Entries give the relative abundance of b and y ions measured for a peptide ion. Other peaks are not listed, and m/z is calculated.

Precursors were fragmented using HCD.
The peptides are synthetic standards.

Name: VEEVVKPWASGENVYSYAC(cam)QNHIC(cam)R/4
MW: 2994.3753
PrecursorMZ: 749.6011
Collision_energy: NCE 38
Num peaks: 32
175.119 20 y1
229.118 100 b2
293.150 2 y4++
335.150 40 y2
350.171 3 y5++
358.161 53 b3
448.234 25 y3
457.229 21 b4
484.266 3 b8++
494.216 14 y7++
529.735 21 y8++
556.298 6 b5
585.293 26 y4
605.263 3 y14+++
611.266 20 y9++
653.281 2 y16+++
654.782 21 y10++
699.336 30 y5
713.354 2 b13++
736.314 18 y11++
785.848 3 y12++
827.394 21 y6
969.468 10 b17++
987.425 37 y7
1038.562 3 b9
1058.462 39 y8
1156.502 3 y19++
1220.550 3 y20++
1221.525 20 y9
1308.557 34 y10
1471.620 25 y11
1570.689 3 y12

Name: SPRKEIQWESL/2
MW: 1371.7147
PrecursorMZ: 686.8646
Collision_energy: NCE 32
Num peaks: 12
132.102 20 y1
219.134 50 y2
348.177 10 y3
420.240 15 b7++
513.280 34 b8++
577.801 98 b9++
598.331 29 b5
621.317 46 b10++
711.415 31 b6
839.473 100 b7
1025.553 36 b8
1154.595 37 b9

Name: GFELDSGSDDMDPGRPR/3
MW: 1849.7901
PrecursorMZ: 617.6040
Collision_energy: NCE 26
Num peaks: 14
175.119 4 y1
205.097 43 b2
272.172 2 y2
291.677 23 y5++
334.140 30 b3
414.711 7 y7++
447.224 3 b4
573.254 8 y10++
582.347 54 y5
601.765 26 y11++
645.281 60 y12++
702.794 100 y13++
759.336 74 y14++
823.857 62 y15++

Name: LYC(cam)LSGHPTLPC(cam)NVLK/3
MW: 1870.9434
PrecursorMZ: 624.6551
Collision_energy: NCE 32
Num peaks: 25
147.113 13 y1
260.197 18 y2
277.155 24 b2
359.265 4 y3
365.699 5 y6++
416.195 1 b7++
437.185 15 b3
473.308 3 y4
521.292 9 y9++
589.821 10 y10++
618.332 4 y11++
633.339 3 y5
661.848 25 y12++
730.392 56 y6
798.405 100 y14++
831.382 3 b7
843.476 10 y7
879.937 27 y15++
944.523 10 y8
1029.482 6 b9
1041.576 92 y9
1142.566 1 b10
1178.635 1 y10
1235.656 3 y11
1322.688 4 y12

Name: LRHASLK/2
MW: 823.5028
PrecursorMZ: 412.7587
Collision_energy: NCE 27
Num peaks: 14
147.113 100 y1
239.648 3 b4++
260.197 12 y2
270.192 5 b2
278.166 3 y5++
283.164 21 b5++
339.706 8 b6++
347.229 7 y3
356.217 2 y6++
407.251 5 b3
418.266 2 y4
478.288 11 b4
555.325 7 y5
565.320 37 b5

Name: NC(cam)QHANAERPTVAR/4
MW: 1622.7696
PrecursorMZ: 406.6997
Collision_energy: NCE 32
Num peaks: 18
175.119 19 y1
246.156 23 y2
270.603 1 b4++
272.166 5 y5++
275.081 2 b2
300.507 3 y8+++
345.224 8 y3
350.217 22 y6++
407.886 33 y11+++
414.738 30 y7++
446.272 4 y4
450.257 52 y8++
450.573 2 y12+++
503.916 7 y13+++
507.278 54 y9++
542.797 100 y10++
611.326 33 y11++
675.355 3 y12++

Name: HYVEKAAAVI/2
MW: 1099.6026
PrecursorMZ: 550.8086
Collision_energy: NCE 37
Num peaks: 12
132.102 99 y1
231.170 20 y2
301.130 100 b2
364.690 24 b6++
400.198 60 b3
400.208 60 b7++
435.727 23 b8++
529.241 35 b4
657.336 17 b5
728.373 22 b6
799.410 19 b7
870.447 12 b8

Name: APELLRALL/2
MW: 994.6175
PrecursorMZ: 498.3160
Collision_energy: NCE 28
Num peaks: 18
132.102 7 y1
169.097 14 b2
245.186 4 y2
298.140 11 b3
340.708 4 b6++
376.227 6 b7++
411.224 4 b4
432.769 7 b8++
462.797 100 y8++
472.324 8 y4
524.308 1 b5
585.408 21 y5
680.409 3 b6
698.492 32 y6
751.446 7 b7
827.535 47 y7
864.530 6 b8
924.588 7 y8

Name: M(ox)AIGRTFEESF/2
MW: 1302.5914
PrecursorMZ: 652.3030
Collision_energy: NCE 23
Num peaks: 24
166.086 39 y1
219.080 34 b2
253.118 83 y2
332.164 45 b3
382.161 15 y3
389.185 2 b4
397.205 1 b7++
461.726 19 b8++
511.203 7 y4
526.247 88 b9++
543.267 5 y9++
545.286 6 b5
569.763 100 b10++
646.334 8 b6
658.272 3 y5
759.320 1 y6
793.403 22 b7
915.421 4 y7
922.445 45 b8
972.442 59 y8
1051.488 81 b9
1085.526 35 y9
1138.520 26 b10
1156.563 7 y10

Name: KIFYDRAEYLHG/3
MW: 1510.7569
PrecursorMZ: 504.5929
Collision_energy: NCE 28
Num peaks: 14
213.098 23 y2
242.186 4 b2
326.182 2 y3
389.255 1 b3
423.217 5 y7++
480.730 2 y8++
489.246 3 y4
512.267 2 b8++
562.262 10 y9++
593.798 7 b9++
635.796 100 y10++
650.340 17 b10++
692.338 61 y11++
1123.517 1 y9

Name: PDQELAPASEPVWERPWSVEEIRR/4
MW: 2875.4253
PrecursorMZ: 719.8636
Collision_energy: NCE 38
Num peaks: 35
175.119 100 y1
213.087 46 b2
222.656 11 y3++
287.177 2 y4++
331.220 2 y2
341.146 69 b3
401.233 2 y6++
444.304 9 y3
444.749 1 y7++
470.188 56 b4
548.286 1 y12+++
573.347 7 y4
581.309 2 y13+++
583.272 17 b5
586.315 9 y9++
613.660 31 y14+++
654.309 14 b6
656.674 2 y15+++
664.365 11 y10++
685.685 8 y16+++
702.389 3 y5
709.364 6 y17+++
728.886 4 y11++
741.715 49 y18+++
765.394 8 y19+++
821.926 11 y12++
871.460 7 y13++
888.490 2 y7
919.987 72 y14++
984.508 10 y15++
1028.024 31 y16++
1063.542 21 y17++
1112.069 21 y18++
1147.587 4 y19++
1171.622 6 y9

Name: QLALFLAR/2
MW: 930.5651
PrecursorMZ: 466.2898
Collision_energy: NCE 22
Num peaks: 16
175.119 5 y1
242.150 21 b2
246.156 18 y2
253.658 2 y4++
310.200 10 y5++
313.187 10 b3
345.719 6 y6++
359.240 43 y3
402.261 1 y7++
426.271 2 b4
506.309 100 y4
573.340 1 b5
619.393 26 y5
686.424 1 b6
690.430 56 y6
803.514 4 y7